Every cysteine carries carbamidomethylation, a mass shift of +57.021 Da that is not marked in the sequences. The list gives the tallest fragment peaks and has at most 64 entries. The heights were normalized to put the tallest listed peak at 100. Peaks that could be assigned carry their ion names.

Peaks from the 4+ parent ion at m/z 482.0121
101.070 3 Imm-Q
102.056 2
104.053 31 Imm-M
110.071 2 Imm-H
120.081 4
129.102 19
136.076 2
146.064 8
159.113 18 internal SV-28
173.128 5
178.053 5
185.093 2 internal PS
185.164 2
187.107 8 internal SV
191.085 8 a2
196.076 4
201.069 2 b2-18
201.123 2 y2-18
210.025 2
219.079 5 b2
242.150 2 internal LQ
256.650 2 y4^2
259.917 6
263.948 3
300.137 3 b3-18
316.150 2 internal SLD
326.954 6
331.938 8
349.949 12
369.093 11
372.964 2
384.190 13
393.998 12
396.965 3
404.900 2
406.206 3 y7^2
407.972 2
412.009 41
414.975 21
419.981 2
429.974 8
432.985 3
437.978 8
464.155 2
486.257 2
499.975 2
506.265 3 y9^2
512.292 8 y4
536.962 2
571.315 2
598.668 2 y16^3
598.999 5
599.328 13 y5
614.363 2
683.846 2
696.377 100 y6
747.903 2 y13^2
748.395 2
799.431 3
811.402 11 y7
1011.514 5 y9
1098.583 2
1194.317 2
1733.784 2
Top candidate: MSVLKNLQSLDPSHRIS (99%)
Modifications: none | Elemental formula: C82H141N25O26S | Calculated monoisotopic mass: 1924.0200 Da | Error: -0.4 ppm | Explained intensity: 49% | Bonds covered: 8 of 16 | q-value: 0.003 | From protein: Cholecystokinin (Cck, P09240) | Residues: 77-93 | Taxon: Mus musculus | Measured neutral mass: 1924.019 Da | Order taken from the database: V3-L4, K5-Q8, S9-L10, H14-S17

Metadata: Sampled organism(s): Mus musculus. Enzyme: none (no digestion step). Data were collected on Q Exactive.